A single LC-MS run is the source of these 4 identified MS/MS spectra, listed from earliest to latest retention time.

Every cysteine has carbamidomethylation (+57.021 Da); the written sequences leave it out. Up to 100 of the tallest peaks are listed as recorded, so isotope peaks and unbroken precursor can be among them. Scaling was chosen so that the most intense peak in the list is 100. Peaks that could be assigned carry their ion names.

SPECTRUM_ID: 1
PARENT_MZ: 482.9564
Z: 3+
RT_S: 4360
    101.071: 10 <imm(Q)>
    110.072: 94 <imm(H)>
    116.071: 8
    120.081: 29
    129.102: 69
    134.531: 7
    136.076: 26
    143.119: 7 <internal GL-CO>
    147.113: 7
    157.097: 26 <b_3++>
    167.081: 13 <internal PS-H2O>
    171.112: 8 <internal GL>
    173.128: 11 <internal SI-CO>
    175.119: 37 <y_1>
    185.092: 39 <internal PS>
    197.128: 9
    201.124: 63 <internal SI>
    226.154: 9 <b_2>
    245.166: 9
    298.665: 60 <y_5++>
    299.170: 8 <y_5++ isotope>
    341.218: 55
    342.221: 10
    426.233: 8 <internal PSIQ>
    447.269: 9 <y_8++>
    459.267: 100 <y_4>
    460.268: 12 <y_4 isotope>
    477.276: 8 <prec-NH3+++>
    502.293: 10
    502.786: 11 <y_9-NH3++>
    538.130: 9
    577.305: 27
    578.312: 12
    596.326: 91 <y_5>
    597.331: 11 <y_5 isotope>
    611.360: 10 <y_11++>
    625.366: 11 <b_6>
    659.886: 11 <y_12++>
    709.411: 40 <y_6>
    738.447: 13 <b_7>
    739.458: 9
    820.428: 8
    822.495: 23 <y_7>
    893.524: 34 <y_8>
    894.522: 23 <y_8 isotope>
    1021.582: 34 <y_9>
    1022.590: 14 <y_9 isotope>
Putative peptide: KPSIQALIHGLNR [very strong]
Theoretical neutral mass: 1445.8467 Da
Precursor error: +0.5 ppm
Matched intensity: 74%
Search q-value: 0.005
Protein's organism: Homo sapiens
Neutral mass: 1445.847 Da

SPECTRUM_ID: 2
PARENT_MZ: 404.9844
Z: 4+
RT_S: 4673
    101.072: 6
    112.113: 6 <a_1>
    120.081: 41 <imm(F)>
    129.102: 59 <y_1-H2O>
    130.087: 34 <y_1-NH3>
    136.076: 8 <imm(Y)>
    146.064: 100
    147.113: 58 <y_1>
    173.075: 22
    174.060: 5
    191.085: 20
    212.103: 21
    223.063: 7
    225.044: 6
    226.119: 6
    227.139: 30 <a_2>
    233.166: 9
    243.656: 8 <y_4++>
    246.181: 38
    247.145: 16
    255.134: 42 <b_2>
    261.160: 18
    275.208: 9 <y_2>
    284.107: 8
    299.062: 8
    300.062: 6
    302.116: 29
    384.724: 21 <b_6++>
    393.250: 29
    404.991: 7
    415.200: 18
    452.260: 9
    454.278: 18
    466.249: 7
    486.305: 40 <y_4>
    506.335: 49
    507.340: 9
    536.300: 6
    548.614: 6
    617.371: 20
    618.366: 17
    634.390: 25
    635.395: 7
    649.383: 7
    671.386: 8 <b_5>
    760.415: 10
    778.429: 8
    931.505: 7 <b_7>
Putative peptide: [Delta:H(2)C(2)]-LDFLRPYTVPNKK [strong]
Theoretical neutral mass: 1615.9086 Da
Precursor error: -0.1 ppm
Matched intensity: 39%
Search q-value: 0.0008
Protein's organism: Homo sapiens
Neutral mass: 1615.908 Da

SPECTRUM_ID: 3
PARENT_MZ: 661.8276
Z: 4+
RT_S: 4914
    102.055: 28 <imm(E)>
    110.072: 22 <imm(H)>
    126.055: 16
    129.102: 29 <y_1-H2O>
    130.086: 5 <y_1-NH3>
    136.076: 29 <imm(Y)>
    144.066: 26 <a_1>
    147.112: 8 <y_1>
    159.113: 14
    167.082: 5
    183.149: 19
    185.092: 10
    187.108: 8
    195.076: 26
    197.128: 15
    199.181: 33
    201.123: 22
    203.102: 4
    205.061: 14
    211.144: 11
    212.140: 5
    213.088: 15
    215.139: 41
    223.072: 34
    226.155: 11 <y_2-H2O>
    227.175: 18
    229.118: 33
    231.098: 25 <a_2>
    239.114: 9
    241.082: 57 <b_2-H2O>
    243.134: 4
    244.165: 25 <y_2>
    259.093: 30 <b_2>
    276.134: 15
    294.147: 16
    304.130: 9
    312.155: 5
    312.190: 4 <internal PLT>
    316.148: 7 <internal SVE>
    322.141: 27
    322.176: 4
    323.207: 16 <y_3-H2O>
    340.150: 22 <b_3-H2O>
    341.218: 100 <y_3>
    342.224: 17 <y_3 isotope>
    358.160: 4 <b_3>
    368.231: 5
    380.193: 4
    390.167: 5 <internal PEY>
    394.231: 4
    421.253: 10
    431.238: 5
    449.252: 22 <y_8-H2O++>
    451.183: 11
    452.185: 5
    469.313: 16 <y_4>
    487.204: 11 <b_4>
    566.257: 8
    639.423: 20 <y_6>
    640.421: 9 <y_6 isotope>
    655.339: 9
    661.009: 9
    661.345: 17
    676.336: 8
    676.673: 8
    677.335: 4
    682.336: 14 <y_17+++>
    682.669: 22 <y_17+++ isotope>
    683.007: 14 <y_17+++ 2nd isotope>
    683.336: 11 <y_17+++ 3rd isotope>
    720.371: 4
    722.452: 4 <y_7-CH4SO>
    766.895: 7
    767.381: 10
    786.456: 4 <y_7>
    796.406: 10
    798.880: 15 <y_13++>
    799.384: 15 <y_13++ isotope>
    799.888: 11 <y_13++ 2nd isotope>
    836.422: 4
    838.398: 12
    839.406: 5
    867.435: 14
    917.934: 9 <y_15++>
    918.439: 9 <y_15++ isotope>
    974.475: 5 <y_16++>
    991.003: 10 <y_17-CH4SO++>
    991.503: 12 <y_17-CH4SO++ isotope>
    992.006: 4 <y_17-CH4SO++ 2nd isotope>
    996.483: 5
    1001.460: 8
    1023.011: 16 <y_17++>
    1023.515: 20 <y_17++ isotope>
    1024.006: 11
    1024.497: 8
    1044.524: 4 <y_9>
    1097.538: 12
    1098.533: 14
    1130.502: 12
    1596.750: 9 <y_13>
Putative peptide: [Acetyl]-ESVELPLTHPEYYEEM[Oxidation]GIKPPK [strong]
Theoretical neutral mass: 2643.2778 Da
Precursor error: +1.3 ppm
Matched intensity: 53%
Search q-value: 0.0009
Protein's organism: Homo sapiens
Neutral mass: 2643.281 Da

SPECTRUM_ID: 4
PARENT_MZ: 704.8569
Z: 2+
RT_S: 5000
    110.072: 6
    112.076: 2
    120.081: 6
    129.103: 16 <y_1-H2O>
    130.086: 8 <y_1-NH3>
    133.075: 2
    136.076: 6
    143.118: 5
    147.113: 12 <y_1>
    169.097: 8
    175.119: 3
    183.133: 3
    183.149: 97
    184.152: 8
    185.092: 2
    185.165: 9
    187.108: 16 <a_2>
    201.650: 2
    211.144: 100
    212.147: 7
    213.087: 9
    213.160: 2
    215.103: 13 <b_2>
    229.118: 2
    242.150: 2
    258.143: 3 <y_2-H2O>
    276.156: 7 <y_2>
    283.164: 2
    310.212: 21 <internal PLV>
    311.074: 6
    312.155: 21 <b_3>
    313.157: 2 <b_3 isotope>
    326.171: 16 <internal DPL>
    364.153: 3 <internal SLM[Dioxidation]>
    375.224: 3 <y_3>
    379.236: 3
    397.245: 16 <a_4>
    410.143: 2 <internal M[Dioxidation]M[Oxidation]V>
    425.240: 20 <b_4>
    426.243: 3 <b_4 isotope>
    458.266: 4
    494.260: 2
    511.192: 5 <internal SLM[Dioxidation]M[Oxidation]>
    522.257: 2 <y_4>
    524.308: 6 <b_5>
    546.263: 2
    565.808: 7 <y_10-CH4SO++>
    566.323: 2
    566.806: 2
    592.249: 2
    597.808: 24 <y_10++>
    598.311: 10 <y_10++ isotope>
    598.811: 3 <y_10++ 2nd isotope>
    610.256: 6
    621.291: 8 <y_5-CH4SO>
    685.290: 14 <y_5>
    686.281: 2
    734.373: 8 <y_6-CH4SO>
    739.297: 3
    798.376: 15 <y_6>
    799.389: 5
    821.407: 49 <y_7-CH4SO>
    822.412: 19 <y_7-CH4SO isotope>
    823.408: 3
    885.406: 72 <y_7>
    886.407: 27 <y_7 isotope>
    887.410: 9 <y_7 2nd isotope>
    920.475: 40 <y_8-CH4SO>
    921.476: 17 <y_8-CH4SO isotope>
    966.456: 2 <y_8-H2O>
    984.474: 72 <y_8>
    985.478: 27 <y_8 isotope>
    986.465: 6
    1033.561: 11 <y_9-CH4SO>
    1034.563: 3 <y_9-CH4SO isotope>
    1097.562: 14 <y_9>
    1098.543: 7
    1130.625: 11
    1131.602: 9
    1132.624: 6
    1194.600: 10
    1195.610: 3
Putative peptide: VDPLVSLM[Dioxidation]M[Oxidation]VEK [strong]
Theoretical neutral mass: 1407.6989 Da
Precursor error: +0.2 ppm
Matched intensity: 63%
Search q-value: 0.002
Protein's organism: Homo sapiens
Neutral mass: 1407.699 Da

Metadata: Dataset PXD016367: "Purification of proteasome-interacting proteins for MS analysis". Organism: Homo sapiens. Conditions of this sample: strain: HCT116; material: cells; genotype: PSMD6-EGFP-3xFLAG knock-in (homozygous); treatment: formaldehyde cross-linking 0.2%; extract: anti-FLAG pull-down, FLAG peptide elution. The digesting enzyme was trypsin. Recorded with HCD fragmentation (instrument: Q Exactive).